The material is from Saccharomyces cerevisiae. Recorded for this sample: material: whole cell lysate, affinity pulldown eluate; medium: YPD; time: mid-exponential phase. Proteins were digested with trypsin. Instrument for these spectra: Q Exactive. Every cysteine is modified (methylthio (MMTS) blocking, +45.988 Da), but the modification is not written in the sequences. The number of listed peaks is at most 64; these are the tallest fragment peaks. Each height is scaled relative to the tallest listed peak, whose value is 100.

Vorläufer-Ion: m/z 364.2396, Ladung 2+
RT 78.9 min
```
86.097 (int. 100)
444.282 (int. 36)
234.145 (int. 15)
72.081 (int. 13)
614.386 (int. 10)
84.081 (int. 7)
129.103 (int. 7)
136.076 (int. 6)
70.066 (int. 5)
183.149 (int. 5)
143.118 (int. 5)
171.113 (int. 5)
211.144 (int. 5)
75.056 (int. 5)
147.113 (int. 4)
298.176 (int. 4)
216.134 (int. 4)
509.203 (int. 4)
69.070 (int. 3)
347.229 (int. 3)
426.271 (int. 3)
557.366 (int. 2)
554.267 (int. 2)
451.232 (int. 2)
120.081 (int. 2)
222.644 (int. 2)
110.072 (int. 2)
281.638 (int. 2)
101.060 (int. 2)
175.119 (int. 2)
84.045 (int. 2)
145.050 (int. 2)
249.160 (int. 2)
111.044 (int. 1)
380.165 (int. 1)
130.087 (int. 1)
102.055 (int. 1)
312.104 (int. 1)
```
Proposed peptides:
* LGIPLSK, near certain, 99%
Modified residues: none
Molecular formula: C34H62N8O9
Theoretical neutral mass: 726.4640 Da
Precursor mass error: +0.9 ppm
Explained intensity: 80%
Bond coverage: 6 of 6
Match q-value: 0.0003
Protein match: Ribose-phosphate pyrophosphokinase 4 (PRS4, P38063)
Protein positions: 33-39
Neutral mass: 726.465 Da
Fragment matches:
86.097	imm L/I
444.282	y4
234.145	y2
614.386	y6
84.081	imm K-17
129.103	y1-18
70.066	imm P
183.149	int(IP-28)
143.118	a2
171.113	b2
211.144	int(IP)
147.113	y1
298.176	int(PLS)
216.134	y2-18
347.229	y3
426.271	y4-18
557.366	y5
222.644	y4^2
130.087	y1-17